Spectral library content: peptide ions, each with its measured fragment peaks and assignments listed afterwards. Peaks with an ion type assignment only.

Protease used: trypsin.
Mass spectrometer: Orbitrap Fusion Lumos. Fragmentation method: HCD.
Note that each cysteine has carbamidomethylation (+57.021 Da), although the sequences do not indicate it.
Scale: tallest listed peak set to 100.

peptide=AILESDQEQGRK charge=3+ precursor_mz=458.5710
129.102 | 22 y1-H2O
147.112 | 11 y1
157.133 | 100 a2
185.128 | 17 b2
215.139 | 34 int(LE-CO)
243.133 | 22 int(LE)
360.235 | 13 y3
364.688 | 10 y6-NH3++
373.200 | 9 y6++
430.714 | 7 y7++
474.229 | 36 y8++
488.293 | 14 y4
529.745 | 26 y9-H2O++
538.750 | 35 y9++
586.286 | 9 y10-H2O++
595.292 | 77 y10++
617.335 | 13 y5
728.365 | 7 y6-NH3
745.392 | 16 y6
860.418 | 7 y7
947.449 | 44 y8
1076.486 | 7 y9
Estimated probability: 99%